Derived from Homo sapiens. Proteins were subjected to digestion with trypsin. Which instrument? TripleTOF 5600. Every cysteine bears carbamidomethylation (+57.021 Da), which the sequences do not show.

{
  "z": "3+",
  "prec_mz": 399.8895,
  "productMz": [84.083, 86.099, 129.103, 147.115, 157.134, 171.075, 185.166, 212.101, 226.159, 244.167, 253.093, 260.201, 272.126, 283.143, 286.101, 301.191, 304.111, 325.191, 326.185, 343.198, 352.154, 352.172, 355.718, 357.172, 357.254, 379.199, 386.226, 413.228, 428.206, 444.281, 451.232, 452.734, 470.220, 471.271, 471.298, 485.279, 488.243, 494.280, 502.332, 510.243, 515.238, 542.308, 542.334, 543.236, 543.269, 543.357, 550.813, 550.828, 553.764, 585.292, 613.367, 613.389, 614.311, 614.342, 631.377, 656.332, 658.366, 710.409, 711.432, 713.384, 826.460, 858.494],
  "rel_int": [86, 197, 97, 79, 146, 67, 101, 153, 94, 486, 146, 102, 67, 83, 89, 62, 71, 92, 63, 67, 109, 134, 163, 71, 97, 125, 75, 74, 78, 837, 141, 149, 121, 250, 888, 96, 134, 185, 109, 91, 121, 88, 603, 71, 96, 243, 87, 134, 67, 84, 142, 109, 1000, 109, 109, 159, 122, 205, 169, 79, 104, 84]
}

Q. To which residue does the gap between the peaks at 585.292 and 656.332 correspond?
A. A gap of 71.040 fits alanine (A), residue mass 71.037.

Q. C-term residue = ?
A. That is lysine (K).

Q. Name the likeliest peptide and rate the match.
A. {"ALSTDPAAPNLK": "near certain"}

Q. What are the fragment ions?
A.
84.083 imm K-NH3
86.099 imm L/I
129.103 y1-H2O
147.115 y1
157.134 a2
244.167 a3
260.201 y2
283.143 internal APN
325.191 internal PNL
355.718 y7^2
413.228 y8^2
451.232 internal PAAPN
470.220 b5-H2O
471.298 y4
488.243 b5
542.334 y5
585.292 b6
613.367 y6
656.332 b7
710.409 y7

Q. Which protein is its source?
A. Talin-1 (TLN1, Q9Y490), residues 1321 to 1332.

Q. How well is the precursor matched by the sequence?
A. m/z (calc) = 399.8873; error = +5.5 ppm.

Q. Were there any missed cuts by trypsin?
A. Missed sites: 0.